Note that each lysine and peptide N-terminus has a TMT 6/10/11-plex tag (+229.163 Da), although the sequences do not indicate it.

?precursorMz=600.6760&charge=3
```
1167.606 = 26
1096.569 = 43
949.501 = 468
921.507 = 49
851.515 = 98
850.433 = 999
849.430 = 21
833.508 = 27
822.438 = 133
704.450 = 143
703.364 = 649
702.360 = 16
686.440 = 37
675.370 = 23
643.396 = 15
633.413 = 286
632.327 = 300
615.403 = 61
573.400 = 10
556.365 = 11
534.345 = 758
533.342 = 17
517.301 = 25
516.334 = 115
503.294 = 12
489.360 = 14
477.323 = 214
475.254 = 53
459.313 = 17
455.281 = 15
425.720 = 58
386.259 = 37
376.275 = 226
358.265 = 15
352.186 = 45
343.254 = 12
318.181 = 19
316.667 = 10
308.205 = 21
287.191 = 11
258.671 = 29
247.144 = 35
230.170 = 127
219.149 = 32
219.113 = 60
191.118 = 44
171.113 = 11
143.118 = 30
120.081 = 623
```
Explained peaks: 376.275 is y1; 477.323 is y2; 534.345 is y3; 633.413 is y4; 704.450 is y5; 851.515 is y6; 287.191 is b1; 386.259 is b2; 517.301 is b3; 632.327 is b4; 703.364 is b5; 850.433 is b6; 949.501 is b7; 1096.569 is b8; 1167.606 is b9; 459.313 is y2-H2O; 516.334 is y3-H2O; 258.671 is y3-H2O++; 615.403 is y4-H2O; 308.205 is y4-H2O++; 686.440 is y5-H2O; 833.508 is y6-H2O; 358.265 is a2; 675.370 is a5; 822.438 is a6; 921.507 is a7; 143.118 is AV-CO internal; 171.113 is AV internal; 191.118 is AF-CO internal; 219.113 is AF internal; 219.149 is FV-CO internal; 247.144 is FV internal; 318.181 is AFV internal; 120.081 is immonium F; 230.170 is cleaved tag
Putative peptide: GVMDAFVFAVGTK (prob. 99%)
Formula: C78[13C]8H136N16[15N]2O21S
Calculated mass: 1799.0057 Da
Precursor error: +0.2 ppm
Observed mass: 1799.006 Da

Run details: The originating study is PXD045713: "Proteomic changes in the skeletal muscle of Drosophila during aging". Derived from Drosophila melanogaster. The sample: run type: fraction series; strain: w1118; material: thorax (skeletal muscle), male; mixed conditions: age 1 week and 8 weeks; fraction: 15. Proteins were subjected to digestion with trypsin. Precursors were fragmented using HCD; instrument: Orbitrap Fusion.